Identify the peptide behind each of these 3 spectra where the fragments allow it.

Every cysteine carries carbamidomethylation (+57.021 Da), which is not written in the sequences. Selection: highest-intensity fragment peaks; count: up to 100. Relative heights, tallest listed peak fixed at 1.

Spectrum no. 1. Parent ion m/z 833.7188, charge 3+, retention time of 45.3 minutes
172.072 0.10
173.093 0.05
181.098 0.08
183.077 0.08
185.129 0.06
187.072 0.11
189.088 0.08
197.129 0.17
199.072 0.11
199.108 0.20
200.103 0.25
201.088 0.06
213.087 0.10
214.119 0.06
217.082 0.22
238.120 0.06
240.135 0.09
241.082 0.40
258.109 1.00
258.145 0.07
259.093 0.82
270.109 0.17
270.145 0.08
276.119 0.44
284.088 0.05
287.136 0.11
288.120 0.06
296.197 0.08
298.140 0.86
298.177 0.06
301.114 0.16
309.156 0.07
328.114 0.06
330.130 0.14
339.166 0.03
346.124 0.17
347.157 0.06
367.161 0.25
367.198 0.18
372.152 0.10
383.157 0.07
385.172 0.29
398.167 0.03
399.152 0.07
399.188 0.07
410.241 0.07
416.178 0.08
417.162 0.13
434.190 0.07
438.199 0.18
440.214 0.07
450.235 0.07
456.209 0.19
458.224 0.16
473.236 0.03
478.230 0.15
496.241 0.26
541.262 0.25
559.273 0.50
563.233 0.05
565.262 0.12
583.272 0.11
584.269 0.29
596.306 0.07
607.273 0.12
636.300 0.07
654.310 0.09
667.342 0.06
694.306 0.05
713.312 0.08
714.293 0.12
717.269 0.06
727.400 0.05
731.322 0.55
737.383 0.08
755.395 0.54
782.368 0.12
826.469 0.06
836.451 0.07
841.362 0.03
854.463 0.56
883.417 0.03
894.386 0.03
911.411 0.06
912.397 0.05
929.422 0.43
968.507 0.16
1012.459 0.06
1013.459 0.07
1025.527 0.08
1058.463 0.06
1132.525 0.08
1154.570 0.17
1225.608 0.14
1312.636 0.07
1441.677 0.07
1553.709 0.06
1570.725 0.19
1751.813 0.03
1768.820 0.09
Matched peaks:
276.119: y2 +QE
347.157: y3 +A
434.190: y4 +S
563.233: y5 +E
731.322: y7 +PA
929.422: y9 +PT
1058.463: y10 +E
258.145: b2 +KE
458.224: b4 +AE
559.273: b5 +T
755.395: b7 +PV
854.463: b8 +V
968.507: b9 +N
1025.527: b10 +G
1154.570: b11 +E
1225.608: b12 +A
1312.636: b13 +S
1441.677: b14 +E
1570.725: b15 +E
1768.820: b17 +PT
258.109: y2-H2O
259.093: y2-NH3
330.130: y3-NH3
416.178: y4-H2O
417.162: y4-NH3
713.312: y7-H2O
714.293: y7-NH3
911.411: y9-H2O
912.397: y9-NH3
240.135: b2-H2O
440.214: b4-H2O
541.262: b5-H2O
737.383: b7-H2O
836.451: b8-H2O
1553.709: b15-NH3
1751.813: b17-NH3
727.400: a7
826.469: a8
172.072: int(NG)
173.093: int(EA-CO)
181.098: int(TP-H2O)
183.077: int(EA-H2O)
187.072: int(GE)
189.088: int(SE-CO)
197.129: int(PV)
199.072: int(SE-H2O)
199.108: int(TP)
200.103: int(AQ)
201.088: int(EA)
214.119: int(VN)
217.082: int(SE)
270.109: int(EAS-H2O)
270.145: int(TPA)
287.136: int(SAQ)
288.120: int(EAS)
296.197: int(PVV)
298.140: int(PAE)
298.177: int(TPV)
301.114: int(NGE)
328.114: int(SEE-H2O)
346.124: int(SEE)
367.198: int(PTPA)
372.152: int(NGEA)
385.172: int(PAES)
399.188: int(AETP)
410.241: int(PVVN)
456.209: int(PAESA)
496.241: int(PTPAE)
583.272: int(PTPAES)
584.269: int(PAESAQ)
596.306: int(PVVNGE)
Top hit: KEAETPVVNGEASEEPTPAESAQE - 0.75

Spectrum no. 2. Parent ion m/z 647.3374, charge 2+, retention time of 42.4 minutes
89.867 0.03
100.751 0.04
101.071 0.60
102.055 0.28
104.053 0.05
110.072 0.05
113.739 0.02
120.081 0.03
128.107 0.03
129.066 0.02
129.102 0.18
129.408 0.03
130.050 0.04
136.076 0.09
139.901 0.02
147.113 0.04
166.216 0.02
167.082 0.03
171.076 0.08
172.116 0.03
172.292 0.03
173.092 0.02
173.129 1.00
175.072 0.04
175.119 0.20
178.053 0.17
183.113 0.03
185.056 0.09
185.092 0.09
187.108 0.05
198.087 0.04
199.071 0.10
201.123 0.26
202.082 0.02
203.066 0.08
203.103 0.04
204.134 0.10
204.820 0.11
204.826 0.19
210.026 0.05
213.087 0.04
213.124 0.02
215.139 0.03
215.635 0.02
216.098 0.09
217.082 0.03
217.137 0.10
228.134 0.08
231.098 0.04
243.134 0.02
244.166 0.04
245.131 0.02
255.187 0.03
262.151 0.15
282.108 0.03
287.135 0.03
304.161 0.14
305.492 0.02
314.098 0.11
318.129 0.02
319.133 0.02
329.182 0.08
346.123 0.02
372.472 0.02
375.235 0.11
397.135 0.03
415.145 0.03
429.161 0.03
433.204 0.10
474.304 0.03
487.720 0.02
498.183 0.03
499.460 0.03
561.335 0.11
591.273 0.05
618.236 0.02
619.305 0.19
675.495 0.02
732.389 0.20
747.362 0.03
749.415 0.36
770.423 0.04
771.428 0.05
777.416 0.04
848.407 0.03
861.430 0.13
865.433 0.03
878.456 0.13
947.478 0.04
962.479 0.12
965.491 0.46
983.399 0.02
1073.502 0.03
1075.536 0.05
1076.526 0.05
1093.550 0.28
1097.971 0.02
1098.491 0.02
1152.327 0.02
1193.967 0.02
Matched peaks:
175.119: y1 +R
262.151: y2 +S
375.235: y3 +L
474.304: y4 +V
561.335: y5 +S
749.415: y7 +TS
878.456: y8 +E
965.491: y9 +S
1093.550: y10 +Q
201.123: b2 +TV
329.182: b3 +Q
732.389: y7-NH3
861.430: y8-NH3
947.478: y9-H2O
1075.536: y10-H2O
1076.526: y10-NH3
183.113: b2-H2O
173.129: a2
175.072: int(SS)
187.108: int(SV)
198.087: int(QS-H2O)
199.071: int(SE-H2O)
203.103: int(ET-CO)
213.087: int(ET-H2O)
216.098: int(QS)
217.082: int(SE)
228.134: int(VQ)
231.098: int(ET)
318.129: int(SET)
101.071: imm(Q)
102.055: imm(E)
Top hit: TVQSETSSVLSR - 0.75

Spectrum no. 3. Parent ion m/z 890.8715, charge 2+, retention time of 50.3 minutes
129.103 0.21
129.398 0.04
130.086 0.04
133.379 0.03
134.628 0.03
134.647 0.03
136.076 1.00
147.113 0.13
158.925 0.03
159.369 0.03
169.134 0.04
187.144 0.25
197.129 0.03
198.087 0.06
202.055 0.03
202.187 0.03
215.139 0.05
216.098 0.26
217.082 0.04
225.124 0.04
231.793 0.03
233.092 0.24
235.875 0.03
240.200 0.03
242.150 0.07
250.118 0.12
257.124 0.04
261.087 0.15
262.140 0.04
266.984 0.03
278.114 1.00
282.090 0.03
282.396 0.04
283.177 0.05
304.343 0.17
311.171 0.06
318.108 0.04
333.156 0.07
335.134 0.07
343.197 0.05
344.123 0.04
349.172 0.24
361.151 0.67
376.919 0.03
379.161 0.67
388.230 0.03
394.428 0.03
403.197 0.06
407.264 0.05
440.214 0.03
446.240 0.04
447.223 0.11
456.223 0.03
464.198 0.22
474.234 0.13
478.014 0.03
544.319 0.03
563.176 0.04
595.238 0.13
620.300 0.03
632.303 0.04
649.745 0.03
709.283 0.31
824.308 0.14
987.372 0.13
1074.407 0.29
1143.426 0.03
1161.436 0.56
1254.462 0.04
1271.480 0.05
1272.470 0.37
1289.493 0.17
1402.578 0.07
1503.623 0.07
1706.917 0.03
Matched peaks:
147.113: y1 +K
262.140: y2 +D
349.172: y3 +S
464.198: y4 +D
595.238: y5 +M
709.283: y6 +N
824.308: y7 +D
987.372: y8 +Y
1074.407: y9 +S
1161.436: y10 +S
1289.493: y11 +Q
1402.578: y12 +L
1503.623: y13 +T
278.114: b2 +YN
379.161: b3 +T
620.300: b5 +LQ
129.103: y1-H2O
130.086: y1-NH3
1143.426: y10-H2O
1271.480: y11-H2O
1272.470: y11-NH3
261.087: b2-NH3
361.151: b3-H2O
474.234: b4-H2O
250.118: a2
187.144: int(TL-CO)
197.129: int(TL-H2O)
198.087: int(NT-H2O)
215.139: int(TL)
216.098: int(NT)
242.150: int(LQ)
343.197: int(TLQ)
136.076: imm(Y)
Top hit: YNTLQSSYDNMDSDK - 0.75

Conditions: Protein digestion was performed with trypsin. The mass spectrometer used for acquisition was Q Exactive.